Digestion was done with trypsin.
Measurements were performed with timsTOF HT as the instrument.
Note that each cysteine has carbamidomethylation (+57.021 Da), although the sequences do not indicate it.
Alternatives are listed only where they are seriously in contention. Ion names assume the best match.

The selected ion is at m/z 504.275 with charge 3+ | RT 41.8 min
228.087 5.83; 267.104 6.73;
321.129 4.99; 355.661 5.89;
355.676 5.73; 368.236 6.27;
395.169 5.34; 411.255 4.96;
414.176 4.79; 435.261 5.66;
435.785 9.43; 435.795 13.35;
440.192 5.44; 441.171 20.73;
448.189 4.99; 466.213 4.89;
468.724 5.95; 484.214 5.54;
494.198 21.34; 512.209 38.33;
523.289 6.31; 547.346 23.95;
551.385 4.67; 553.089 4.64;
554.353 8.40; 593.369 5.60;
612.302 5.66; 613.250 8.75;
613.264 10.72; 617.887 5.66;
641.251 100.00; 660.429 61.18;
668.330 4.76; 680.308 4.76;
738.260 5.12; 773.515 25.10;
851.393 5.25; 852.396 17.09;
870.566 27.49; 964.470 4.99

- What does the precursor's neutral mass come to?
  The neutral mass is 1509.803 Da, from (m/z − 1.00728) × 3.

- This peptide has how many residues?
  14 residues in total.

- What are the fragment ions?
  b2 267.104; b6^2 321.129; y8^2 435.785; b4 441.171; a5 484.214; b5-18 494.198; b5 512.209; y5 547.346; b6 641.251; y6 660.429; y7 773.515; b8 851.393; y8 870.566; b9 964.470

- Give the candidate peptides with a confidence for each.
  {"HESSAEPILLSSIK": "99%"}

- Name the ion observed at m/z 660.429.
  Assignment for m/z 660.429: y6, i.e. the last 6 residues (LLSSIK), charge 1+.

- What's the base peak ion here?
  m/z 641.251: b6, the first 6 residues (HESSAE), charge 1+.

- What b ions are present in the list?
  b2, b4, b5, b6, b8 and b9.